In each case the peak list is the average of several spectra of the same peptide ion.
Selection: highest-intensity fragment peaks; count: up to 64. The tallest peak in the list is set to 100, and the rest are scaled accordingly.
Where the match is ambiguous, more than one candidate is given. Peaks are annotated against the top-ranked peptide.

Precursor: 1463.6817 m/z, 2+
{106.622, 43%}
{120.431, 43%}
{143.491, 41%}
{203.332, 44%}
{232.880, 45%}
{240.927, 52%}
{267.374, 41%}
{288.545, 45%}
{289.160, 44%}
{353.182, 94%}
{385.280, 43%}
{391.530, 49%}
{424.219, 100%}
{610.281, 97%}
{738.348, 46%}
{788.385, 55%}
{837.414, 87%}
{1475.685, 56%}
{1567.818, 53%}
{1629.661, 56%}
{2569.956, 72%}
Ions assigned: 289.160 [y2 +NR]; 788.385 [y6]; 1475.685 [y12]; 353.182 [b3 +Q[Gln->pyro-Glu]QL]; 424.219 [b4 +A]; 610.281 [b6 +GE]; 738.348 [b7 +Q]; 837.414 [b8 +V]
Possible peptides:
- Q[Gln->pyro-Glu]QLAGEQVALSDEVNQSEQTTNFHNR	very likely, 90%
Calculated mass: 2925.3489 Da
Cleavages seen: 8 of 25
Species: Escherichia coli
Order taken from the database: Q1-L3, G5-E6, A9-V14, N15-T20, T21-H24, N25-R26

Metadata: Source species: Escherichia coli. The experiment used HCD for fragmentation.